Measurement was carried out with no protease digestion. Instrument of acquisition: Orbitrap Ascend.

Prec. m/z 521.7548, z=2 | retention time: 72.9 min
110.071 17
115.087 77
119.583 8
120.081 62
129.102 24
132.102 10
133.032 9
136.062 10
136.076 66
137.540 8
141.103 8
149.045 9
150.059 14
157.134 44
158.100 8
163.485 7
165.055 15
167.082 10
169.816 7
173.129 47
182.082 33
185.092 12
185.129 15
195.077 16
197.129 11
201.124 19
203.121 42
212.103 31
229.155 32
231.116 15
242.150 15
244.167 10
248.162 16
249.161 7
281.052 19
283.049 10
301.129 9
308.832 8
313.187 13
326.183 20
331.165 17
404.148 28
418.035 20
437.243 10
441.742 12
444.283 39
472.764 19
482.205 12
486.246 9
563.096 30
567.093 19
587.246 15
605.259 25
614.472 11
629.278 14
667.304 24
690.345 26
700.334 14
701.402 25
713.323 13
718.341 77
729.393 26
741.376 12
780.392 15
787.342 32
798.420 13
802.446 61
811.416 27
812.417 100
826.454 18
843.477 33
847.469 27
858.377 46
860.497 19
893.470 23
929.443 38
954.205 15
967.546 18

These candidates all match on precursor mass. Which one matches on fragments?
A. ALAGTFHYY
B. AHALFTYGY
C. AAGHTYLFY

A, i.e. ALAGTFHYY. The b and y ions that match come to 7 for A, 1 for B and 1 for C.

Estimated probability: 99%
Peak labels: 110.07 H immonium, 120.08 F immonium, 136.08 Y immonium, 157.13 a2, 182.08 y1, 185.13 b2, 313.19 b4, 482.21 y3, 629.28 y4, 787.34 y6, 858.38 y7